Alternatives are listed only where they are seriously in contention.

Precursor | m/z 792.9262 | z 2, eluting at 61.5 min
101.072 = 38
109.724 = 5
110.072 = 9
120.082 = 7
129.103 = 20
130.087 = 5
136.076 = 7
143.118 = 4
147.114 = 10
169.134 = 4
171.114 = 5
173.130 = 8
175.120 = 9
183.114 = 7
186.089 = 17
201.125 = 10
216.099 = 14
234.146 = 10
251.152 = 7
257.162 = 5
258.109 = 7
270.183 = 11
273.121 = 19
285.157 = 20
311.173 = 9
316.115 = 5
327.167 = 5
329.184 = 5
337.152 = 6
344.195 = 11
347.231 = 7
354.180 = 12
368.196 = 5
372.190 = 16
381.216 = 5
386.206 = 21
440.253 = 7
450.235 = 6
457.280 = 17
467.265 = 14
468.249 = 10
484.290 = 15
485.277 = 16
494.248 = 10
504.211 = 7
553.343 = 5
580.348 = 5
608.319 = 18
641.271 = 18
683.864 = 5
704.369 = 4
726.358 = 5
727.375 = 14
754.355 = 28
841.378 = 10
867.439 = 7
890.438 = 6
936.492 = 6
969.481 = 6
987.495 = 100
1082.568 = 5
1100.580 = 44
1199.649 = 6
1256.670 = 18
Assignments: 147.114 (y1 +K); 234.146 (y2 +S); 347.231 (y3 +L); 484.290 (y4 +H); 727.375 (y6 +NE); 890.438 (y7 +Y); 987.495 (y8 +P); 494.248 (y8++); 1100.580 (y9 +L); 1199.649 (y10 +V); 1256.670 (y11 +G); 201.125 (b2 +LS); 329.184 (b3 +Q); 386.206 (b4 +G); 485.277 (b5 +V); 129.103 (y1-H2O); 130.087 (y1-NH3); 969.481 (y8-H2O); 1082.568 (y9-H2O); 683.864 (y12-H2O++); 183.114 (b2-H2O); 311.173 (b3-H2O); 368.196 (b4-H2O); 467.265 (b5-H2O); 468.249 (b5-NH3); 580.348 (b6-H2O); 173.130 (a2); 457.280 (a5); 186.089 (int(QG)); 216.099 (int(SQ)); 251.152 (int(HL)); 270.183 (int(GVL)); 273.121 (int(SQG)); 285.157 (int(QGV)); 372.190 (int(SQGV)); 504.211 (int(PYNE)); 641.271 (int(PYNEH)); 754.355 (int(PYNEHL)); 101.072 (immonium Q); 110.072 (immonium H); 136.076 (immonium Y)
Candidate sequences: {"LSQGVLPYNEHLSK": "99%"}
Formula: C71H113N19O22
Monoisotopic mass: 1583.8308 Da
Bond coverage: 11 of 13
Source protein: Nuo1p (NUO1, A0A1D8PU10)
Protein positions: 122-135
Residues whose order the peaks leave open: L1-S2, N9-E10

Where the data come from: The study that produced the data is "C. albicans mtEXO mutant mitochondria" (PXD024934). The material is from Candida albicans. Sample conditions: material: isolated mitochondria; extract: FASP trypsin digest. Proteins were subjected to digestion with trypsin. How were the spectra acquired? On LTQ Orbitrap Elite, using HCD.